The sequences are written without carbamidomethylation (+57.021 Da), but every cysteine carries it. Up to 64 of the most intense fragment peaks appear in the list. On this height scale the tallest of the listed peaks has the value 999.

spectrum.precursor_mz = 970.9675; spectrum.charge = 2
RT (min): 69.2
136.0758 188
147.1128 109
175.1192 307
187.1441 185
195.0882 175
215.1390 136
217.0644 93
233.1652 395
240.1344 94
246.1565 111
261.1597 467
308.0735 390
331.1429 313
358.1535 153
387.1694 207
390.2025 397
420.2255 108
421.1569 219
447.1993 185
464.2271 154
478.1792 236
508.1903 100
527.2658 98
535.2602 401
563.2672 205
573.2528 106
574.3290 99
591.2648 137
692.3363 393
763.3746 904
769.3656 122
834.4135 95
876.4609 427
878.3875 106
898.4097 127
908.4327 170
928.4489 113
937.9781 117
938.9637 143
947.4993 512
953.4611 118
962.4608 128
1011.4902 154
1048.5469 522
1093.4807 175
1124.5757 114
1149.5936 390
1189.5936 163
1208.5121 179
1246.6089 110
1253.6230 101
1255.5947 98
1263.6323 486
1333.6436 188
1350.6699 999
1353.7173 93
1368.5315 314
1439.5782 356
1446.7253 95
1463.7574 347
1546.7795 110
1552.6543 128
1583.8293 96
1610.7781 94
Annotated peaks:
175.12,y(1) +R
246.16,y(2) +A
464.23,y(3) +W[Dioxidation]
535.26,y(4) +A
763.37,y(6) +VE
876.46,y(7) +I
947.50,y(8) +A
1048.55,y(9) +T
1149.59,y(10) +T
1263.63,y(11) +N
1350.67,y(12) +S
1463.76,y(13) +L
1610.78,y(14) +M[Oxidation]
331.14,b(3) +AVC
478.18,b(4) +M[Oxidation]
591.26,b(5) +L
447.20,y(3)-NH3
1246.61,y(11)-NH3
1333.64,y(12)-NH3
1446.73,y(13)-NH3
527.27,b(5)-CH4SO
573.25,b(5)-H2O
563.27,a(5)
938.96,p-CH4SO^2
962.46,p-NH3^2
308.07,internal-CM[Oxidation]
421.16,internal-CM[Oxidation]L
508.19,internal-CM[Oxidation]LS
Possible peptides:
* AVCM[Oxidation]LSNTTAIVEAW[Dioxidation]AR (90%)
Mods: oxidation on M4 and dioxidation on W15
Chemical formula: C81H133N23O28S2
Calculated monoisotopic mass: 1939.9132 Da
Mass error: +3.7 ppm
Matched intensity: 57%
Bond coverage: 13 of 16
Precursor neutral mass: 1939.920 Da
Order not fixed by the main ion series: A1-C3, V12-E13

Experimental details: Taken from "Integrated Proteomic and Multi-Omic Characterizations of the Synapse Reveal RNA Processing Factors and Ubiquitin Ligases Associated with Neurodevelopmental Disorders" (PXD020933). Species listed for the study: Homo sapiens and Mus musculus. PSD fractionation (sucrose/Triton/deoxycholate) or antibody immunoprecipitation from cortex lysate; SDS-PAGE, gel slices trypsin-digested, peptides extracted, stage-tip desalting; nanoLC (EASY-nLC1200) on Q Exactive Plus Orbitrap. Conditions of this sample: strain: hiPSC-derived induced neurons; material: induced neurons; time: 3 weeks; extract: postsynaptic density fraction. Protein digestion was performed with trypsin. The spectra were recorded with HCD fragmentation.